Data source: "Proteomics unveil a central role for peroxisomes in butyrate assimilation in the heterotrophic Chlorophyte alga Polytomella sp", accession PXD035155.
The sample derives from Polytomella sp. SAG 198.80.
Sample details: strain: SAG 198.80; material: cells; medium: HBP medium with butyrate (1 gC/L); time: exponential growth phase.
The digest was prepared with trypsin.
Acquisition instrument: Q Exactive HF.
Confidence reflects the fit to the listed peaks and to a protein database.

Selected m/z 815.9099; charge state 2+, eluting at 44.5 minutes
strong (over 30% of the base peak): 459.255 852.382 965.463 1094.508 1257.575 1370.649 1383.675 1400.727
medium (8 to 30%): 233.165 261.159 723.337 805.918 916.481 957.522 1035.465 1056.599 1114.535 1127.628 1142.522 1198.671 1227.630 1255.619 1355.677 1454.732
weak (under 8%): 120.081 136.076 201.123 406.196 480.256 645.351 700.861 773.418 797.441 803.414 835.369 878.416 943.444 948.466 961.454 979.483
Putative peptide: LFIYEIENEYAAR
Match confidence: confident, 99%
Modified residues: none
Chemical formula: C76H111N17O23
Monoisotopic mass: 1629.8039 Da
Precursor mass error: +0.8 ppm
Share of listed intensity explained: 40%
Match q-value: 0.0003
Order not fixed by the main ion series: L1-F2, N8-E9, Y10-R13
Fragment ions: Imm-F at 120.081 | Imm-Y at 136.076 | a2 at 233.165 | b2 at 261.159 | int IYE at 406.196 | y4 at 480.256 | y6 at 723.337 | y7 at 852.382 | y8 at 965.463 | y9 at 1094.508 | y10 at 1257.575 | y11 at 1370.649